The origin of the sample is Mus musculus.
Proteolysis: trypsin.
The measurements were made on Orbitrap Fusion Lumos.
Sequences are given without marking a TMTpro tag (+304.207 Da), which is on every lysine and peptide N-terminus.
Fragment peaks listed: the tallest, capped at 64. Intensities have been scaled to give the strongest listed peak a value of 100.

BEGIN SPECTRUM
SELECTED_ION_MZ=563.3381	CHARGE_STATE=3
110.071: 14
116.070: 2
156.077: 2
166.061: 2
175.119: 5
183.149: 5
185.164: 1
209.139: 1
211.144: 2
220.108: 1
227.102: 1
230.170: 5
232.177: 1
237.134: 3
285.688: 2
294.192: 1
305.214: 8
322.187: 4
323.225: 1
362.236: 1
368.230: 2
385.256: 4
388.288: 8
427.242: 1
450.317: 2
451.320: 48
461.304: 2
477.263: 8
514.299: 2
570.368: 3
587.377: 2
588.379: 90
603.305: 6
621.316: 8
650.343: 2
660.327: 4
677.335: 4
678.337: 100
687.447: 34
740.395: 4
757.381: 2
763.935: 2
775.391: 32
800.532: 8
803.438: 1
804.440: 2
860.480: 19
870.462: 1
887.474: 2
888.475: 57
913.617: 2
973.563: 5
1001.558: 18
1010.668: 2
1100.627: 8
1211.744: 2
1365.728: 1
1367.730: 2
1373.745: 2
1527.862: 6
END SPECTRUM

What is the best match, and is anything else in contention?
GDSGGPLIVHK (0.99)

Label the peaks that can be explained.
110.07 [H immonium]; 183.15 [internal PL-CO]; 209.14 [internal VH-CO]; 211.14 [internal PL]; 237.13 [internal VH]; 305.21 [cleaved tag]; 362.24 [b1+]; 451.32 [y1+]; 477.26 [b2+]; 570.37 [y2-H2O+]; 588.38 [y2+]; 603.31 [b4-H2O+]; 621.32 [b4+]; 650.34 [a5+]; 660.33 [b5-H2O+]; 678.34 [b5+]; 687.45 [y3+]; 757.38 [b6-H2O+]; 775.39 [b6+]; 800.53 [y4+]; 860.48 [a7+]; 870.46 [b7-H2O+]; 888.48 [b7+]; 913.62 [y5+]; 973.56 [a8+]; 1001.56 [b8+]; 1010.67 [y6+]; 1100.63 [b9+]; 1211.74 [y9+]

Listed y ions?
y1, y2, y3, y4, y5, y6 and y9.

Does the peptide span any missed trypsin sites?
None.

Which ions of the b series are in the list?
b1, b2, b4, b5, b6, b7, b8 and b9.

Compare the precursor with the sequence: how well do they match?
Expected m/z 563.3377; deviation +0.6 ppm.